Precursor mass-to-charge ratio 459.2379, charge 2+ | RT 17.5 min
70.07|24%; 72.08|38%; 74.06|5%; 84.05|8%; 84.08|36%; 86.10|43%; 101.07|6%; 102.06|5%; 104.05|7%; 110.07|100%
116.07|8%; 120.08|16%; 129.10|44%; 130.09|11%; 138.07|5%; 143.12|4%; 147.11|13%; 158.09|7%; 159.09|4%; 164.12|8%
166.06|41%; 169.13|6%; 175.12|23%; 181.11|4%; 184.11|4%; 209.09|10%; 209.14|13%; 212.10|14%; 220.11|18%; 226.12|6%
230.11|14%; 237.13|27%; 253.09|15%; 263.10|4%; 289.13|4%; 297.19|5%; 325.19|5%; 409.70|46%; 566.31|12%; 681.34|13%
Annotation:
175.12 y1 +R
566.31 y4 +FLM
681.34 y5 +D
409.70 y6(2+) +H
237.13 b2 +VH
158.09 y1-NH3
289.13 y2-NH3
209.14 a2
253.09 int. HD
263.10 int. DF
72.08 imm V
86.10 imm L/I
104.05 imm M
110.07 imm H
120.08 imm F
Plausible peptides:
1. VHDFLMR | 98%
Chemical formula: C41H64N12O10S; Precursor error: +2.5 ppm; Bonds covered: 4 of 6; Measured neutral mass: 916.461 Da

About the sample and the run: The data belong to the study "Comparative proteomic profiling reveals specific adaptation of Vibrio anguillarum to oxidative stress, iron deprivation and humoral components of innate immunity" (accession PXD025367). Protease for the digest: trypsin. Peptides were fragmented with HCD and the spectra were recorded on Q Exactive.